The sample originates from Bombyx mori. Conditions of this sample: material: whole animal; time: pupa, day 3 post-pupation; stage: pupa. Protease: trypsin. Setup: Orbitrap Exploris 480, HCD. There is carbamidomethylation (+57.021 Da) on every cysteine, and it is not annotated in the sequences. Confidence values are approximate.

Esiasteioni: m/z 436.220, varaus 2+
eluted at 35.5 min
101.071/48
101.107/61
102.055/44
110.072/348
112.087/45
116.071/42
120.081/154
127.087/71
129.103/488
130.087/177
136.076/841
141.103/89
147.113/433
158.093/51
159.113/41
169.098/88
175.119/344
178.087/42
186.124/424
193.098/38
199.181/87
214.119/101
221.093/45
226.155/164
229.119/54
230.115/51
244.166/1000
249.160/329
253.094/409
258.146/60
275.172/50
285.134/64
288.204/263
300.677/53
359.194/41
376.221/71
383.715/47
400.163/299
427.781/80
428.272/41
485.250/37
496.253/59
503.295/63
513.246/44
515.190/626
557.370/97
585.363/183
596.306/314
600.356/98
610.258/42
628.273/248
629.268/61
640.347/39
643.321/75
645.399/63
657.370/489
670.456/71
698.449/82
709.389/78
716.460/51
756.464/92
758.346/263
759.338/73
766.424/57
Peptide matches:
1. IDFHDPK (almost certain, 99%)
PTMs: none
Elemental formula: C40H58N10O12
Explained intensity: 44%
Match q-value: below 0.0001
Fragment matches: 101.107 = imm K, 110.072 = imm H, 120.081 = imm F, 129.103 = y1-H2O, 130.087 = y1-NH3, 147.113 = y1, 226.155 = y2-H2O, 229.119 = b2, 244.166 = y2, 359.194 = y3, 400.163 = internal-DFH, 485.250 = a4, 496.253 = y4, 513.246 = b4, 515.190 = internal-DFHD, 610.258 = b5-H2O, 628.273 = b5, 643.321 = y5, 758.346 = y6